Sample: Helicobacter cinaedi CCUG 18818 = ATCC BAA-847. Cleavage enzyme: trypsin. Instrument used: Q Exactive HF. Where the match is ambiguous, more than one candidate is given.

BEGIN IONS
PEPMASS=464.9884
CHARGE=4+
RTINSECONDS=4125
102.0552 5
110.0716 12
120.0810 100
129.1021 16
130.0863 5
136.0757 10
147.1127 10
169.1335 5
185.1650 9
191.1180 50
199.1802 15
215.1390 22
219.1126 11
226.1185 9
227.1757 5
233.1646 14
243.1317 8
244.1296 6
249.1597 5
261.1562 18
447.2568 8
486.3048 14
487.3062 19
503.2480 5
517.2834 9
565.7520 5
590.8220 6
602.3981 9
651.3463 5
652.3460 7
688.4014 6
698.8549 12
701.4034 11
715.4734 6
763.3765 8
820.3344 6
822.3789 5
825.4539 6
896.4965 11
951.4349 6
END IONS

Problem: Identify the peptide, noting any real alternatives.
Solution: AFIESEFHAHIQSVNK, probability 99%

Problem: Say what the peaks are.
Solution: 147.1127 is y1, 261.1562 is y2, 447.2568 is y4, 688.4014 is y6, 825.4539 is y7, 896.4965 is y8, 517.2834 is y9^2, 590.8220 is y10^2, 698.8549 is y12^2, 763.3765 is y13^2, 219.1126 is b2, 129.1021 is y1-H2O, 130.0863 is y1-NH3, 244.1296 is y2-NH3, 191.1180 is a2, 102.0552 is imm. E, 110.0716 is imm. H, 120.0810 is imm. F

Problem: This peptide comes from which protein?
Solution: Phosphoheptose isomerase (gmhA, A0AAI8MLJ5), residues 3 to 18.

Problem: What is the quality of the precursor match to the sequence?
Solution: m/z calculated: 464.9877. Resulting error: +1.5 ppm.

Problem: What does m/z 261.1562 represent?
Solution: m/z 261.1562 is labelled y2, which refers to the last 2 residues (NK), charge 1+.